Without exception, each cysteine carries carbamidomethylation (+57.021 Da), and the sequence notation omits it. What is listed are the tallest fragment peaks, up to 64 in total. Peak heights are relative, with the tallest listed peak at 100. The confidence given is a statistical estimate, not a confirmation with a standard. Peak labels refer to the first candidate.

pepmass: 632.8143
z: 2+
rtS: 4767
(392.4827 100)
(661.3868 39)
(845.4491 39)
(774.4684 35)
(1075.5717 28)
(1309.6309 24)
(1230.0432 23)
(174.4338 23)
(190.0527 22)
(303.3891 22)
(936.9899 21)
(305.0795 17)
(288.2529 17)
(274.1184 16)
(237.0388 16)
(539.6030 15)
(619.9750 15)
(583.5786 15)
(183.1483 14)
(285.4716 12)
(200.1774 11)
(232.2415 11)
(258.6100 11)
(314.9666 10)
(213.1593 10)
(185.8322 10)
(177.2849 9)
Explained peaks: y(7) at 661.3868; y(8) at 774.4684; y(10) at 1075.5717; b(1) at 190.0527; b(2) at 305.0795
ID: (ac)-M(ox)DWLGGLSSIK, 90%
Theoretical neutral mass: 1263.6169 Da
Precursor error: -2.3 ppm
Explained intensity: 24%
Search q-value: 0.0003
Protein: GRIP domain-containing protein (A0A3Q0KPN8)
Protein positions: 1-11
Organism: Schistosoma mansoni
Measured neutral mass: 1263.614 Da
Residues whose order the peaks leave open: G5-K11

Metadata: Taxon: Schistosoma mansoni. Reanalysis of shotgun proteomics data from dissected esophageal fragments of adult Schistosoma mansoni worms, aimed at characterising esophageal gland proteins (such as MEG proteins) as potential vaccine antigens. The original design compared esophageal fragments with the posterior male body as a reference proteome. Dissected worm fragments were sonicated, denatured with RapiGest, reduced, alkylated and trypsin-digested; 700 ng of peptides per run were separated over a 90 min gradient on a Q Exactive HF in positive mode with Top16 DDA. Conditions of this sample: material: esophageal fragment of adult worm; time: adult, 45 days after mouse infection. The digestion used trypsin. The mass spectrometer used for acquisition was Q Exactive HF.